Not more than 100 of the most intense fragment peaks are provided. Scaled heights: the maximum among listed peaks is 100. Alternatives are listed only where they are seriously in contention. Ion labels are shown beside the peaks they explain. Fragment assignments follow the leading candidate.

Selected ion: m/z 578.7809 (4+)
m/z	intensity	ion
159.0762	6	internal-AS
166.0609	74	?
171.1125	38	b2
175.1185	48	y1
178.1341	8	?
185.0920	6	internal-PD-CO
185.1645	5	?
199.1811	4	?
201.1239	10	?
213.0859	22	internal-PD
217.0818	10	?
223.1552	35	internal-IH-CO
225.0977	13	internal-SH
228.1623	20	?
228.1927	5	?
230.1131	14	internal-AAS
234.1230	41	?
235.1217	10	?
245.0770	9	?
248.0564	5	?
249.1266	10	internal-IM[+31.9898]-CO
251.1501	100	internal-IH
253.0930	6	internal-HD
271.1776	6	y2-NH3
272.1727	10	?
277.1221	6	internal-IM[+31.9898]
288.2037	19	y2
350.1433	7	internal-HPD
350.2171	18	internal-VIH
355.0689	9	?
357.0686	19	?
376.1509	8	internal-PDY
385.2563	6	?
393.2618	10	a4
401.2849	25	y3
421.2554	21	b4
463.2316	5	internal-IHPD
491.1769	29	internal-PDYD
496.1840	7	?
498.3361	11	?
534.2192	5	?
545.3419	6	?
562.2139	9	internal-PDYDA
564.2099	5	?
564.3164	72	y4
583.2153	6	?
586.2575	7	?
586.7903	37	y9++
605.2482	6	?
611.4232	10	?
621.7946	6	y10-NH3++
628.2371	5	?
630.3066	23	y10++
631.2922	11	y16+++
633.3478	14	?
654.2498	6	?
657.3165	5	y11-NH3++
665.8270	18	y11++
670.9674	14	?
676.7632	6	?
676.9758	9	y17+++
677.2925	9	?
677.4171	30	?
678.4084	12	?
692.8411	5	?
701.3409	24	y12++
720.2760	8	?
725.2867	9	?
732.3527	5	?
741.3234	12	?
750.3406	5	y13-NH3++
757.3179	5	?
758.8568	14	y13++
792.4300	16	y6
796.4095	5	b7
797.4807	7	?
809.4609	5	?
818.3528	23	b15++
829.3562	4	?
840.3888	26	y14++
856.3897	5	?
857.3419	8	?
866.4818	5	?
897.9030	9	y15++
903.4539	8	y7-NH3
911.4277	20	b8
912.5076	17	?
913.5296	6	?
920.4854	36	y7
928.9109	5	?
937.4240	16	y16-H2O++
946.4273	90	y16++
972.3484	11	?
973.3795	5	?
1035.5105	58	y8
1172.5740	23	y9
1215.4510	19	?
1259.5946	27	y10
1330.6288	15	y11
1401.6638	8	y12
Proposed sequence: AVIHPDYDAASHDQDIM[+31.9898]LLR
Assignment confidence: 90%
Modified residues: dioxidation on M17
Chemical formula: C99H154N28O34S
Calculated mass: 2311.0903 Da
Share of listed intensity explained: 66%
Protein: Kallikrein-6 (KLK6, Q92876)
Residues: 92-111
Order not shown by the fragments: A1-V2

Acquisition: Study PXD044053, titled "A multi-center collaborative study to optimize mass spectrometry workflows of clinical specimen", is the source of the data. Species of origin: Homo sapiens. Enzyme used for proteolysis: trypsin. Fragmentation mode: HCD.